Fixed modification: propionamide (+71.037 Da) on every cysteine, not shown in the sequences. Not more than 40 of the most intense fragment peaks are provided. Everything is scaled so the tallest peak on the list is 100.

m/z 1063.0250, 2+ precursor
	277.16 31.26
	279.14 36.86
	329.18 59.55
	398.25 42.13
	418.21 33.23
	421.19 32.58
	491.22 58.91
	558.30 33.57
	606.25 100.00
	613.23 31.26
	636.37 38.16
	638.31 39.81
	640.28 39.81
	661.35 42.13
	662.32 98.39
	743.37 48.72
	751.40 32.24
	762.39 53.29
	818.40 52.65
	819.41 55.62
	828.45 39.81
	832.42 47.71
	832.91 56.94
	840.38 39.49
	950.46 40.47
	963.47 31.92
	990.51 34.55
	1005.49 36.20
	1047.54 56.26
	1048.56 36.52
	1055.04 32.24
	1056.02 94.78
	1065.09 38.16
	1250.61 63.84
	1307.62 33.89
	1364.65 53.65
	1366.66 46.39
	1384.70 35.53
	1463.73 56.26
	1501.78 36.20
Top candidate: GDSALFAVNGFN(deam)ILVDGGSDR
Match confidence: uncertain
Lower-ranked matches: GDSALFAVN(deam)GFNILVDGGSDR - outside chance
Same sequence; the site is what is uncertain.
Neutral mass: 2124.035 Da
Marked peaks (top candidate): 418.21 int(VNGF), 491.22 y5, 606.25 y6, 662.32 b7, 743.37 b8-18, 818.40 y8, 832.42 y16-18(2+), 832.91 y16-17(2+), 1250.61 y12, 1307.62 b13, 1364.65 y13, 1463.73 y14, 1501.78 b15-18

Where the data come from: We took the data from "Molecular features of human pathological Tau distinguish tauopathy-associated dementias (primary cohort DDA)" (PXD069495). Derived from Homo sapiens. Sample conditions: material: cerebral cortex; clinical group: chronic traumatic encephalopathy; extract: sarkosyl-insoluble fraction. Protease used: trypsin. Instrument used: timsTOF Pro.